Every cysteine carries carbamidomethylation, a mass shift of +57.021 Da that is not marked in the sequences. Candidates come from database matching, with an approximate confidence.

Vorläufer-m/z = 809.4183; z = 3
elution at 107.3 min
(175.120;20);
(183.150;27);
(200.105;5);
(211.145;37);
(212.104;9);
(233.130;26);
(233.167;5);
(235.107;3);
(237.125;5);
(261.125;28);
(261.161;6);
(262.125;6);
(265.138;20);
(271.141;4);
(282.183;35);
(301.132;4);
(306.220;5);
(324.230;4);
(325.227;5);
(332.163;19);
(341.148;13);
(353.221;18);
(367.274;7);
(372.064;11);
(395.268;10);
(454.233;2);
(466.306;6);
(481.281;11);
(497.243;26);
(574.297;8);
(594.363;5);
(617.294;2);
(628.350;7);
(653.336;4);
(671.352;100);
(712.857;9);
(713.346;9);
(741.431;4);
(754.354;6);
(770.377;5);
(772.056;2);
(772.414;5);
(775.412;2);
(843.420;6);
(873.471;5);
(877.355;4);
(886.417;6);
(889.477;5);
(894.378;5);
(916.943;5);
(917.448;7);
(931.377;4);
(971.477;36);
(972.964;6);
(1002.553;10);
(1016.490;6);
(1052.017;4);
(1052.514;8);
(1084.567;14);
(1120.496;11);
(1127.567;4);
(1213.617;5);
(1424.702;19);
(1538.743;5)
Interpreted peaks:
  671.352 y6+
  211.145 b2+
  971.477 y8+
  282.183 internal PLA
  183.150 a2+
  175.120 y1+
  1424.702 y12+
  353.221 internal PLAA
  1084.567 y9+
  341.148 internal PNE
  481.281 internal PLAAQ
  395.268 b4+
  1002.553 b9+
  212.104 internal NP
  712.857 y12++
  1052.514 y18++ iso1
  574.297 y5+
  367.274 a4+
  917.448 y15++ iso1
  628.350 internal PLAAQF
  754.354 internal PNEIYH
  1016.490 y17++
  466.306 b5+
  843.420 y14++
  594.363 b6+
  1538.743 y13+
  200.105 internal AQ
  916.943 y15++
  1213.617 y10+
  306.220 b3-H2O+
  741.431 b7+
  301.132 internal YH
  271.141 internal AAQ
  324.230 b3+
  1052.017 y18++
  653.336 y6-H2O+
  454.233 internal PNEI
  617.294 internal PNEIY
Peptide candidates:
  IPLAAQFFNPNEIYHPGNLDR: 99%
Calculated monoisotopic mass: 2425.2179 Da | Precursor mass error: +6.3 ppm | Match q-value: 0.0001 | Precursor neutral mass: 2425.233 Da | Order not fixed by the main ion series: I1-P2, P10-N11, Y14-H15, G17-D20

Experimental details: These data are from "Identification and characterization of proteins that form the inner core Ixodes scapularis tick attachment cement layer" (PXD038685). The study's record names Ixodes scapularis and Oryctolagus cuniculus. The study identifies proteins forming the inner core layer of Ixodes scapularis attachment cement, aiming to find targets whose disruption would prevent tick feeding. Cement was isolated by laser-capture microdissection from cryosections of rabbit skin biopsies at sites where adult female ticks had been attached for 6 h or 24 h, and proteins were identified by LC-MS/MS, with unfed tick mouthparts used for comparison. Experimental condition: extract: urea protein extract, trypsin digest. The sample was digested using trypsin. Recorded on Q Exactive HF.